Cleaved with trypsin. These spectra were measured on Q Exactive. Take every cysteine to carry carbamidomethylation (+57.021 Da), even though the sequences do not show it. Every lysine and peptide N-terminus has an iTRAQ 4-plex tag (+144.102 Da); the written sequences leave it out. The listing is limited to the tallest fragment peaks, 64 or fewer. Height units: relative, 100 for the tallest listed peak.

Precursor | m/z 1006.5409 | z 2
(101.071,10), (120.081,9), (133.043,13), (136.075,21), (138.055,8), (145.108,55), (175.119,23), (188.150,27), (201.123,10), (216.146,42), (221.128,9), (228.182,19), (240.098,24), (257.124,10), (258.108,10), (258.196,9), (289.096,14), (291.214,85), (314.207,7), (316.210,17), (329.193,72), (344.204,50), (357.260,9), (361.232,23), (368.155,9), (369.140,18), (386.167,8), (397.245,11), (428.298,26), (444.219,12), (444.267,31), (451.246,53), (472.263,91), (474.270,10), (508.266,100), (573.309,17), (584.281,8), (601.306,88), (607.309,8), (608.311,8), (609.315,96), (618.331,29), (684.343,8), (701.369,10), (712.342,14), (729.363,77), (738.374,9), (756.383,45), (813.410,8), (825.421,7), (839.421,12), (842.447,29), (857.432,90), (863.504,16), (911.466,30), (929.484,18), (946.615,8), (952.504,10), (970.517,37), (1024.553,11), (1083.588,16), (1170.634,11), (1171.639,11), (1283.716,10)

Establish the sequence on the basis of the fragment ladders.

Neutral precursor mass: 2011.067 Da, from m/z 1006.5409 at charge 2+.

y series | from C-terminus | start H2O + H+ (19.018):
y1 291.214: +272.196 = K(+144.10)
y2 451.246: +160.032 = C(+57.02)
y3 508.266: +57.020 = G
y4 609.315: +101.049 = T
y5 756.383: +147.068 = F
y6 857.432: +101.049 = T
y7 970.517: +113.085 = L/I
y8 1083.588: +113.071 = L/I
y9 1170.634: +87.046 = S
y10 1283.716: +113.082 = L/I
The whole peptide (MH+) lies 728.36 above the last y ion, matching an unassigned stretch

b series, N-terminal end first, starting from the mass of a proton (1.007):
b1 216.146: +215.139 = A with the terminal +144.10
b2 344.204: +128.058 = Q
b3 472.263: +128.059 = Q
b4 601.306: +129.043 = E
b5 729.363: +128.057 = Q
b6 842.447: +113.084 = L/I
b7 929.484: +87.037 = S

It matches AQQEQLSLITFTGCK, which is 2011.065 Da by calculation. The masses do not tell L from I, so that choice is not read from the ladders.

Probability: 0.99
Fragment assignments: 291.214 is y1; 451.246 is y2; 508.266 is y3; 609.315 is y4; 756.383 is y5; 857.432 is y6; 970.517 is y7; 1083.588 is y8; 1170.634 is y9; 1283.716 is y10; 216.146 is b1; 344.204 is b2; 472.263 is b3; 601.306 is b4; 729.363 is b5; 842.447 is b6; 929.484 is b7; 738.374 is y5-H2O; 839.421 is y6-H2O; 952.504 is y7-H2O; 584.281 is b4-NH3; 712.342 is b5-NH3; 825.421 is b6-NH3; 911.466 is b7-H2O; 1024.553 is b8-H2O; 188.150 is a1; 316.210 is a2; 444.267 is a3; 573.309 is a4; 701.369 is a5; 201.123 is internal LS; 240.098 is internal QE-H2O; 257.124 is internal QQ; 258.108 is internal QE; 314.207 is internal LSL; 368.155 is internal QQE-H2O; 386.167 is internal QQE; 101.071 is Imm-Q; 120.081 is Imm-F; 133.043 is Imm-C(cam); 145.108 is tag ion; 1171.639 is y9 iso1